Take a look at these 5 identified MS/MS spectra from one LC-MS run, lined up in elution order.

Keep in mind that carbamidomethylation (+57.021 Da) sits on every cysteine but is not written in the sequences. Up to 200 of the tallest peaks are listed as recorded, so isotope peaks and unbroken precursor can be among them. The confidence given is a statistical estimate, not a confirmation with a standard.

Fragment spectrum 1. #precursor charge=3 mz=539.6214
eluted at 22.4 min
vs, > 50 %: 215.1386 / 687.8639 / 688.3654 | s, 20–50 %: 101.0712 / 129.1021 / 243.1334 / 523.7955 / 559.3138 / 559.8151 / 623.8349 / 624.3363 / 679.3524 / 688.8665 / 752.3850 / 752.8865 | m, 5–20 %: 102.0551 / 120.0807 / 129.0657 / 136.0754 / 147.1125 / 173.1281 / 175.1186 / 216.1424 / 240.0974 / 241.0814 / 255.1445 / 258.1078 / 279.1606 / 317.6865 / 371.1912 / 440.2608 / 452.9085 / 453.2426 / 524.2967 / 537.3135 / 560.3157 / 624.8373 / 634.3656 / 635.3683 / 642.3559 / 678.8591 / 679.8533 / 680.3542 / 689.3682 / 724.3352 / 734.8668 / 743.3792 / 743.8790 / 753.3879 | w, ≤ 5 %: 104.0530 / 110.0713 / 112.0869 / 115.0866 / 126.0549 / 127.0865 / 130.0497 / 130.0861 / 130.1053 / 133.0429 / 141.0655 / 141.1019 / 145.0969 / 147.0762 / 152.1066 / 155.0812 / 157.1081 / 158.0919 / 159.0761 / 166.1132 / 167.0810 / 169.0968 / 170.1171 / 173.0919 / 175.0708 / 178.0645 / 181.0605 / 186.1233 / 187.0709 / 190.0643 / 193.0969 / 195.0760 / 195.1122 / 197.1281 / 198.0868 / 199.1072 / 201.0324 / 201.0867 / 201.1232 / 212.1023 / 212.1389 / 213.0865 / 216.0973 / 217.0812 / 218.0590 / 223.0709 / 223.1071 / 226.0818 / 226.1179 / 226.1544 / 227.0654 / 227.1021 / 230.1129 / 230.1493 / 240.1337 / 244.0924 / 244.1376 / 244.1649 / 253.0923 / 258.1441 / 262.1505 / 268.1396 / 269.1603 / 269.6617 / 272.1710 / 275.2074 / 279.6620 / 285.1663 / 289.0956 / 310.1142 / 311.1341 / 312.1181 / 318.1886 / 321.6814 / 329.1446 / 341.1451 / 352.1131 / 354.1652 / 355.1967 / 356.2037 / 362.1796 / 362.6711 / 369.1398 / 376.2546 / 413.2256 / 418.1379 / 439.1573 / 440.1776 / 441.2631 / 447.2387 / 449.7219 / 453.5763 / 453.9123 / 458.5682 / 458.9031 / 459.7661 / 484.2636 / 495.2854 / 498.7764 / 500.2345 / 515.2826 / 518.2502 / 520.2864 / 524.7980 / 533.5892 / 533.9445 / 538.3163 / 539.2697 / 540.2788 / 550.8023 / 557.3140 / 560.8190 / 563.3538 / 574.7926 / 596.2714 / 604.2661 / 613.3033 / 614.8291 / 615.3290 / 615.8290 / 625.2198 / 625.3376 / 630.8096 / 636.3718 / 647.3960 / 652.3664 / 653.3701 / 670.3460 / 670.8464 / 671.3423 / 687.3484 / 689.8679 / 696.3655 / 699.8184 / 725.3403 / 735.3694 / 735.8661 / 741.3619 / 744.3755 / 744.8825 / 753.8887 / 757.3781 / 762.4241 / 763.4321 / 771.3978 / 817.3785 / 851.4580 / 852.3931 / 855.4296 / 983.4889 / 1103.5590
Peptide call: LEQEAGARQPPPAPR, probability 0.99
Fragment annotation:
imm(Q): 101.0712
imm(E): 102.0551
imm(R-NH3): 112.0869
int AG: 129.0657
int PA-CO: 141.1019
y1-H2O: 157.1081
y1-NH3: 158.0919
int PA: 169.0968
int EA-CO: 173.0919
y1: 175.1186
int PP: 195.1122
int EA: 201.0867
a2: 215.1386
a2 iso1: 216.1424
int QP: 226.1179
int EQ-CO: 230.1129
int EQ-H2O: 240.0974
b2: 243.1334
b2 iso1: 244.1376
y2-NH3: 255.1445
int EQ: 258.1078
y5++: 269.1603
y5++ iso1: 269.6617
y2: 272.1710
int RQ: 285.1663
int QEA-H2O: 311.1341
y6++: 317.6865
y6++ iso1: 318.1886
int QEA: 329.1446
b3-NH3: 354.1652
int ARQ: 356.2037
b3: 371.1912
int GARQ: 413.2256
y4: 440.2608
y4 iso1: 441.2631
y8++: 459.7661
y9++: 495.2854
b4: 500.2345
y10-NH3++: 515.2826
y5-NH3: 520.2864
y10++: 523.7955
y10++ iso1: 524.2967
y10++ iso2: 524.7980
prec-NH3+++: 533.9445
y5: 537.3135
y5 iso1: 538.3163
y11-NH3++: 550.8023
y11++: 559.3138
y11++ iso1: 559.8151
y11++ iso2: 560.3157
y11++ iso3: 560.8190
y12-H2O++: 614.8291
y12-H2O++ iso1: 615.3290
y12-H2O++ iso2: 615.8290
y12++: 623.8349
y12++ iso1: 624.3363
y12++ iso2: 624.8373
y12++ iso3: 625.3376
y6: 634.3656
y6 iso1: 635.3683
y6 iso2: 636.3718
y13-H2O++: 678.8591
y13-NH3++: 679.3524
y13-NH3++ iso1: 679.8533
y13-NH3++ iso2: 680.3542
y13++: 687.8639
y13++ iso1: 688.3654
y13++ iso2: 688.8665
y13++ iso3: 689.3682
y14-H2O++: 743.3792
y14-H2O++ iso1: 743.8790
y14-H2O++ iso2: 744.3755
y14-H2O++ iso3: 744.8825
y14++: 752.3850
y14++ iso1: 752.8865
y14++ iso2: 753.3879
y14++ iso3: 753.8887
y7: 762.4241
y7 iso1: 763.4321
b8: 855.4296
b9: 983.4889

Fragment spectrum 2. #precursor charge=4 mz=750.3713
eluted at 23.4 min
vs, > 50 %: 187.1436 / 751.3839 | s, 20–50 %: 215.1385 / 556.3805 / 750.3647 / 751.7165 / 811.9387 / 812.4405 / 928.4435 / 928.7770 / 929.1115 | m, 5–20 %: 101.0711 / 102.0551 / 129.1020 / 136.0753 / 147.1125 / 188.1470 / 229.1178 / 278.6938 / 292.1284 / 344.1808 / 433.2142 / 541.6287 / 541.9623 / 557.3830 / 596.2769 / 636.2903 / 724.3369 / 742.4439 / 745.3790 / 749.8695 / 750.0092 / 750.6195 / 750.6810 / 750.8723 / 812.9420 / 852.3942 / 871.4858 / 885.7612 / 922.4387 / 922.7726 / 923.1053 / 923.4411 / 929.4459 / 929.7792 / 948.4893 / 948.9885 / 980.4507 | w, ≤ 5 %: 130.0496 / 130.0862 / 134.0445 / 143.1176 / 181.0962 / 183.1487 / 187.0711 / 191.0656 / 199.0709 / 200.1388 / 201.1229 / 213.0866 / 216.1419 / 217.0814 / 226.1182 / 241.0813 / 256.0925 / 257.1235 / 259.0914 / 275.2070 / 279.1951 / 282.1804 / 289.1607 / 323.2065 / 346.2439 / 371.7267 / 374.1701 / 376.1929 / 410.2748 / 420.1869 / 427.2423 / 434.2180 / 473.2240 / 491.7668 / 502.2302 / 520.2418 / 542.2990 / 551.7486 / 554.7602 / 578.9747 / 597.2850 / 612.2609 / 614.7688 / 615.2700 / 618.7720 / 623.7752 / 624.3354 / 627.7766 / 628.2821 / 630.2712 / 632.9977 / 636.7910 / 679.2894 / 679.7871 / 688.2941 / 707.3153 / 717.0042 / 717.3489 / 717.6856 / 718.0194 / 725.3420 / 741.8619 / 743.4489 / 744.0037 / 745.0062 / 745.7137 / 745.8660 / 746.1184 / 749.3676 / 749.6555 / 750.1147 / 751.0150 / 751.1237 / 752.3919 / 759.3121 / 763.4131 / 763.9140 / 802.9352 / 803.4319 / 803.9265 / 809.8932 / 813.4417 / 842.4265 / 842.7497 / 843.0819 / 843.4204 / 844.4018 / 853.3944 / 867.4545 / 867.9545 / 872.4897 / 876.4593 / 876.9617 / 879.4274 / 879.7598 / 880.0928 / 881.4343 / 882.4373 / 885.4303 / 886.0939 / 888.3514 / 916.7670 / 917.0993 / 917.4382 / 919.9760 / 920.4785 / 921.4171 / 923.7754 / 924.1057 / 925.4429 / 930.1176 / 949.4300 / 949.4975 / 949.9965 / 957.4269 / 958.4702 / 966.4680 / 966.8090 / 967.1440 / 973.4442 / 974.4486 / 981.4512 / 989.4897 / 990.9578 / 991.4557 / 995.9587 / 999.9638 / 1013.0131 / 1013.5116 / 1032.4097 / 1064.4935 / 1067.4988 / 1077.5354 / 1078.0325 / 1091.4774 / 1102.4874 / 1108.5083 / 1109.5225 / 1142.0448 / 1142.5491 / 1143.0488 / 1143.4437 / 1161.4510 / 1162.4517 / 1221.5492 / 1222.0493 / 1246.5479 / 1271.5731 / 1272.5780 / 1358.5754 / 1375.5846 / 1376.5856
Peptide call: TLEENKEEEGSEPPKAETQEGEPIAKK at M+1, probability 0.90
Fragment annotation:
imm(Q): 101.0711
imm(E): 102.0551
y1-H2O: 129.1020
y1-NH3: 130.0862
y1: 147.1125
int EG: 187.0711
a2: 187.1436
a2 iso1: 188.1470
int SE-H2O: 199.0709
int KA: 200.1388
b2: 215.1385
b2 iso1: 216.1419
int SE: 217.0814
int EE-H2O: 241.0813
int EE: 259.0914
y2: 275.2070
y5++: 278.6938
y5++ iso1: 279.1951
int PIA: 282.1804
int PPK: 323.2065
b3: 344.1808
y3: 346.2439
y7++: 371.7267
int PIAK: 410.2748
y8-H2O++: 427.2423
b4: 473.2240
y9-NH3++: 491.7668
y15+++: 541.6287
y15+++ iso1: 541.9623
y15+++ iso2: 542.2990
b9++: 551.7486
y5: 556.3805
y5 iso1: 557.3830
b11-H2O++: 614.7688
b11-H2O++ iso1: 615.2700
b11++: 623.7752
int PPKAET: 624.3354
b12-H2O++: 679.2894
b12-H2O++ iso1: 679.7871
b12++: 688.2941
y7: 742.4439
y7 iso1: 743.4489
prec-NH3++++: 745.8660
prec-NH3++++ iso1: 746.1184
prec++++: 750.1147
prec++++ iso1: 750.3647
prec++++ iso2: 750.6195
prec++++ iso3: 750.8723
y14++: 763.4131
y14++ iso1: 763.9140
y15-H2O++: 802.9352
y15-H2O++ iso1: 803.4319
y15-H2O++ iso2: 803.9265
y15++: 811.9387
y15++ iso1: 812.4405
y15++ iso2: 812.9420
y15++ iso3: 813.4417
b7: 844.4018
y16-H2O++: 867.4545
y16-H2O++ iso1: 867.9545
y8: 871.4858
y8 iso1: 872.4897
y16++: 876.4593
y16++ iso1: 876.9617
y24+++: 885.4303
y24+++ iso1: 885.7612
y24+++ iso2: 886.0939
y17++: 919.9760
y17++ iso1: 920.4785
y25+++: 928.4435
y25+++ iso1: 928.7770
y25+++ iso2: 929.1115
y25+++ iso3: 929.4459
y18++: 948.4893
y18++ iso1: 948.9885
b17++: 949.4300
y18++ iso2: 949.4975
y18++ iso3: 949.9965
b8: 973.4442
b8 iso1: 974.4486
b18-H2O++: 990.9578
b18-H2O++ iso1: 991.4557
b18++: 999.9638
y19++: 1013.0131
y19++ iso1: 1013.5116
y20++: 1077.5354
y20++ iso1: 1078.0325
b9: 1102.4874
y21++: 1142.0448
y21++ iso1: 1142.5491
y21++ iso2: 1143.0488
b22++: 1221.5492
b22++ iso1: 1222.0493
b11: 1246.5479
b12: 1375.5846
b12 iso1: 1376.5856

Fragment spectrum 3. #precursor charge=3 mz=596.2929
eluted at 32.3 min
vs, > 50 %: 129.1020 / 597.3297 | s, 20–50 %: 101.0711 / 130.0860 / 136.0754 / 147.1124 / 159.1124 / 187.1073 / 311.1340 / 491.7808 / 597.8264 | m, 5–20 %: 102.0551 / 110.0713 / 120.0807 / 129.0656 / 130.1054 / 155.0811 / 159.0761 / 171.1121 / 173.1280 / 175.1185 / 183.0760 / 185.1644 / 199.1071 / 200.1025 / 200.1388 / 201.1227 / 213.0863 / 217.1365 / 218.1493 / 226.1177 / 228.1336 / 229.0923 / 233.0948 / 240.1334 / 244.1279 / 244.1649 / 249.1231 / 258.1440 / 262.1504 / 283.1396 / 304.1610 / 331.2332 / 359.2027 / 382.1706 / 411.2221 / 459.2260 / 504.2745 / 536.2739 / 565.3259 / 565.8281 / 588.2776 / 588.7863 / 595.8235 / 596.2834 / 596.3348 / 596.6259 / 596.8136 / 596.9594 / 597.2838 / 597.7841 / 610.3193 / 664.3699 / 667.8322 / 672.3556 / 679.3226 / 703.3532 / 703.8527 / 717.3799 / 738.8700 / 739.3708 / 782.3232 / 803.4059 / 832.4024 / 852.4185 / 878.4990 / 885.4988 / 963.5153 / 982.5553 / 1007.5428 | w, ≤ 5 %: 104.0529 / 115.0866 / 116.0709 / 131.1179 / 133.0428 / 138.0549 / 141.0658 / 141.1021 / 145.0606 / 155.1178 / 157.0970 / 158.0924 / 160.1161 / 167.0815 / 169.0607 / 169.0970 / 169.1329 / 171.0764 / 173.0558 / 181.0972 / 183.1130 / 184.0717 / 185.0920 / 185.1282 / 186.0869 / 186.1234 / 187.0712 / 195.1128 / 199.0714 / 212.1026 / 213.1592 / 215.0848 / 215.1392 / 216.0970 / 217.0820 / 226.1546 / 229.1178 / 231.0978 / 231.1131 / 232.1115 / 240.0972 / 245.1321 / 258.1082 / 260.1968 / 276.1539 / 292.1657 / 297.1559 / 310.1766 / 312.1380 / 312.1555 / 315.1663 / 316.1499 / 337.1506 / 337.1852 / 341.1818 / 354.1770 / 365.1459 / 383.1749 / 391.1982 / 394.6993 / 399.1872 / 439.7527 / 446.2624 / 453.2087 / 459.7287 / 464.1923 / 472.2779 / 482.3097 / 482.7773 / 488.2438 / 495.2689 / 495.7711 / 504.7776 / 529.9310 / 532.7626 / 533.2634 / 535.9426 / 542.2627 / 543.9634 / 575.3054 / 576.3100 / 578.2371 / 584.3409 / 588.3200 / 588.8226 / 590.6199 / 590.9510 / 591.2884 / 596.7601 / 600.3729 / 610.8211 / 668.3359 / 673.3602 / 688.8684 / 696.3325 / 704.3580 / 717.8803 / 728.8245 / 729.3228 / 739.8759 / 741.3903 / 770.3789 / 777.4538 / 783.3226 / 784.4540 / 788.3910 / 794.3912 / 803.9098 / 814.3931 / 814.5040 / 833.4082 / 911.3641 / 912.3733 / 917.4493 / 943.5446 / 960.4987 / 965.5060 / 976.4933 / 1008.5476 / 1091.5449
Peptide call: [Gln->pyro-Glu]-QAQAADKMKEQEDLAK, probability 0.99
Fragment annotation:
imm(Q): 101.0711
imm(E): 102.0551
imm(M): 104.0529
y1-H2O: 129.1020
y1-NH3: 130.0860
y1-H2O iso1: 130.1054
y1: 147.1124
a2: 155.0811
b2: 183.0760
y2-H2O: 200.1388
y2-NH3: 201.1227
y2: 218.1493
int AAD: 258.1082
a3: 283.1396
b3: 311.1340
b3 iso1: 312.1380
int ADK: 315.1663
y3: 331.2332
a4: 354.1770
b4-NH3: 365.1459
b4: 382.1706
b4 iso1: 383.1749
y4: 446.2624
b5: 453.2087
y5: 575.3054
prec-NH3+++: 590.6199
prec-NH3+++ iso1: 590.9510
prec-NH3+++ iso2: 591.2884
y10++: 610.3193
y10++ iso1: 610.8211
y11++: 667.8322
a7: 668.3359
b7: 696.3325
y6: 703.3532
y6 iso1: 704.3580
b13++: 728.8245
b13++ iso1: 729.3228
y13++: 738.8700
y13++ iso1: 739.3708
y13++ iso2: 739.8759
y14-NH3++: 794.3912
y7-H2O: 814.3931
y7: 832.4024
y7 iso1: 833.4082
y8: 960.4987
y9: 1091.5449

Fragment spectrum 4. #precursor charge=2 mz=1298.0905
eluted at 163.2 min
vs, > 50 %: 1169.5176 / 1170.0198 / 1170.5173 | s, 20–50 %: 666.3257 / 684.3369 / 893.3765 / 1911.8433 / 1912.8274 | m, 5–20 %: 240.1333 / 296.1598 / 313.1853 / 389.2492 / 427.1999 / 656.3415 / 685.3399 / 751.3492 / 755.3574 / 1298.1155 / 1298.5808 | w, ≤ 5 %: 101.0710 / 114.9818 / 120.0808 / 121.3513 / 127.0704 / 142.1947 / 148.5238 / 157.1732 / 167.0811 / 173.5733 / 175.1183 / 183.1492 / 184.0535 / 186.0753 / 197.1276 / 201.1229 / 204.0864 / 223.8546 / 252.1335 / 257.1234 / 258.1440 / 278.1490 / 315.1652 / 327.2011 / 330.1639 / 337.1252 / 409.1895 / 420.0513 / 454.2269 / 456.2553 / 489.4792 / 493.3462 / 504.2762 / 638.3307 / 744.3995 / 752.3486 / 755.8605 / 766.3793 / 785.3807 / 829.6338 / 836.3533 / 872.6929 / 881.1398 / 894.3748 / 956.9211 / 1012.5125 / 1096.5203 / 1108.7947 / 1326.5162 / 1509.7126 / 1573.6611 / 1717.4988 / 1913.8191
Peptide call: GSLPPTMPLEFVCCIGGCDDTLR, probability 0.90
Fragment annotation:
imm(F): 120.0808
y1: 175.1183
int SL: 201.1229
b3-H2O: 240.1333
b3: 258.1440
int PPT-H2O: 278.1490
int PPT: 296.1598
int DTL: 330.1639
y3: 389.2492
int PPTM: 427.1999
y4: 504.2762
a7: 656.3415
b7-H2O: 666.3257
b7: 684.3369
b7 iso1: 685.3399
y7: 836.3533
y8: 893.3765
y8 iso1: 894.3748
y20++: 1169.5176
y20++ iso1: 1170.0198
y20++ iso2: 1170.5173
y11: 1326.5162
y16: 1911.8433

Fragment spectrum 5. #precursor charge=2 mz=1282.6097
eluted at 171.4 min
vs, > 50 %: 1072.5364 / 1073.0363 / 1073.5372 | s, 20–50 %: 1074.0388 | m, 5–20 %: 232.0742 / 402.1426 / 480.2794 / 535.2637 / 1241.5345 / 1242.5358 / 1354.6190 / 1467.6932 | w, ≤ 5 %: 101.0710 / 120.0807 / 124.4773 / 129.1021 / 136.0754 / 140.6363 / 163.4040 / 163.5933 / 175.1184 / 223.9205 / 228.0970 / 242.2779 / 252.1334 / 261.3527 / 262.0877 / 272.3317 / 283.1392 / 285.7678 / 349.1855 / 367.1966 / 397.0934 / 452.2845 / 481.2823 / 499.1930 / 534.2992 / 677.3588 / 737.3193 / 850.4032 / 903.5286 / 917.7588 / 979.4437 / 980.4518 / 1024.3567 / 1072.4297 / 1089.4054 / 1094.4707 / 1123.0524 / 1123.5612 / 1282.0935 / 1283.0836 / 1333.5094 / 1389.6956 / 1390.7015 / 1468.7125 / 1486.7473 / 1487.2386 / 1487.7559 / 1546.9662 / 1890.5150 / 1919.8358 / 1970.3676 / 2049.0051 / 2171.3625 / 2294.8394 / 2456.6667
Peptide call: ACSTPPGPQTVLIFDELSDSLCR at M+1, probability 0.90
Fragment annotation:
imm(Q): 101.0710
imm(F): 120.0807
y1: 175.1184
b2: 232.0742
int PPG: 252.1334
int GPQ: 283.1392
int PPGP: 349.1855
b4-H2O: 402.1426
b5-H2O: 499.1930
y4: 535.2637
y6: 737.3193
y7: 850.4032
y8: 979.4437
y8 iso1: 980.4518
y19++: 1072.5364
y19++ iso1: 1073.0363
y19++ iso2: 1073.5372
y19++ iso3: 1074.0388
y9: 1094.4707
y20++: 1123.0524
y20++ iso1: 1123.5612
y10: 1241.5345
y10 iso1: 1242.5358
y11: 1354.6190
y12: 1467.6932

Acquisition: organism=Homo sapiens. Recorded for this sample: method: strong cation exchange fractionation; extract: strong cation exchange peptide fraction; fraction: SCX fraction 4. Proteins were proteolysed with trypsin. Precursor fragmentation: HCD.